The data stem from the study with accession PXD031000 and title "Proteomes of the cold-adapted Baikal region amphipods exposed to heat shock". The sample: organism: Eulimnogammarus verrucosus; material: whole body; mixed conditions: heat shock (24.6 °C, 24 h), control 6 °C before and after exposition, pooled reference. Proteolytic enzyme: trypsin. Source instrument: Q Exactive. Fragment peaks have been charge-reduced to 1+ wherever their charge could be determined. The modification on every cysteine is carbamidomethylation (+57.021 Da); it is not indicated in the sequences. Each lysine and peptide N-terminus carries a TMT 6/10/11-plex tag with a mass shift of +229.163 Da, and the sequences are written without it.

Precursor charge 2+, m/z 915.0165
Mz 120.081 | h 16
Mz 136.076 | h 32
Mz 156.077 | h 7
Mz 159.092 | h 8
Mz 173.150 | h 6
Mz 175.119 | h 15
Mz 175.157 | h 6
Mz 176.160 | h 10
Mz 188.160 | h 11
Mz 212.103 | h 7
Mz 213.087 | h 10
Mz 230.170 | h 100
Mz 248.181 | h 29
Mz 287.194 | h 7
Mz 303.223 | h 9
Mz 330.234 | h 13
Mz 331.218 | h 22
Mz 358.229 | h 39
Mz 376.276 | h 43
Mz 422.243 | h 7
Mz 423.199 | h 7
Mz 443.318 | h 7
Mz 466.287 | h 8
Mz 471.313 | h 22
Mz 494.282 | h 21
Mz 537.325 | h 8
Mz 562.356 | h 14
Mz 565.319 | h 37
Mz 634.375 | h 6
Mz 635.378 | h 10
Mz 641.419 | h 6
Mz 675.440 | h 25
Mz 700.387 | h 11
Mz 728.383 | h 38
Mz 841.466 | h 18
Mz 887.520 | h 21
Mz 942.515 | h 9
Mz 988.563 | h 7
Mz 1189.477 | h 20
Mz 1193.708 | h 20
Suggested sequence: TYAYLTPDLWK
Est. probability: 0.99
Molecular formula: C83[13C]8H135N15[15N]2O22
Calculated mass: 1828.0177 Da
Error: +0.4 ppm
Explained intensity: 62%
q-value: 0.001
Neutral mass: 1828.018 Da
Stretches of unproven order: P7-D8
Identified fragments: 230.170 -> tag ion | 376.276 -> y1 | 728.383 -> b4 | 565.319 -> b3 | 136.076 -> Imm-Y | 675.440 -> y3 | 331.218 -> b1 | 887.520 -> y5 | 494.282 -> b2 | 841.466 -> b5 | 562.356 -> y2 | 700.387 -> a4 | 213.087 -> int(PD) | 303.223 -> a1 | 942.515 -> b6 | 537.325 -> a3 | 159.092 -> Imm-W | 466.287 -> a2 | 988.563 -> y6